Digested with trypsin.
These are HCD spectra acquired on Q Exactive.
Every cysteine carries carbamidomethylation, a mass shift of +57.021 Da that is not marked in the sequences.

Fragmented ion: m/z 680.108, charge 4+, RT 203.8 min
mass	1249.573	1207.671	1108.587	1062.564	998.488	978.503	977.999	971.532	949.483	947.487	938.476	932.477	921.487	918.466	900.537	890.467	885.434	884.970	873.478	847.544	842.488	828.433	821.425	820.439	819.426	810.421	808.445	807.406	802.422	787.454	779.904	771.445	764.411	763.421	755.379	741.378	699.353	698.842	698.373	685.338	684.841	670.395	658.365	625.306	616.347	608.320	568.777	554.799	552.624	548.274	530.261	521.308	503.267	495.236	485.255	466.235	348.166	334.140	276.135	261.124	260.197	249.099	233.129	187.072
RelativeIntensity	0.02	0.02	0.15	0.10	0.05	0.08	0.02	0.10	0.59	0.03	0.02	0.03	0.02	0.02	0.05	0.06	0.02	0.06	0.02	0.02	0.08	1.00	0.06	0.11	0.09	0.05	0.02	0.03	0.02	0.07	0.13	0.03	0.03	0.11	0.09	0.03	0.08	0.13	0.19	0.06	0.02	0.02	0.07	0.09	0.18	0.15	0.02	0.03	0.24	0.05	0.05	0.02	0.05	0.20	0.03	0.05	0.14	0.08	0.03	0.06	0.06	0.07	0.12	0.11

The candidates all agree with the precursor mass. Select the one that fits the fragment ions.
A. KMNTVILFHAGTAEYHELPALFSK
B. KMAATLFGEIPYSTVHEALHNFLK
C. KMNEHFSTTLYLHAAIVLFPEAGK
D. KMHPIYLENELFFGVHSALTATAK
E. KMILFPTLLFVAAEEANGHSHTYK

Choice B (KMAATLFGEIPYSTVHEALHNFLK). Matched b and y fragment ions: 0 for A, 22 for B, 0 for C, 2 for D and 1 for E.

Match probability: 0.99
Fragment assignments: 828.433 y14++, 949.483 b9+, 552.624 y14+++, 698.373 y12++, 616.347 b6+, 1108.587 y9+, 779.904 y13++, 233.129 PY-CO internal, 763.421 b7+, 187.072 GE internal, 820.439 b8+, 971.532 y8+, 1062.564 b10+, 819.426 y14-H2O++, 334.140 FGE internal, 842.488 y7+, 658.365 y5+, 884.970 y15++, 261.124 PY internal, 260.197 y2+, 548.274 PYSTV internal, 503.267 b5+, 466.235 b9-H2O++, 554.799 y9++, 485.255 b5-H2O+, 771.445 y6+, 977.999 y17++, 521.308 y4+, 802.422 b8-H2O+, 938.476 b17++, 921.487 a9+, 1207.671 y10+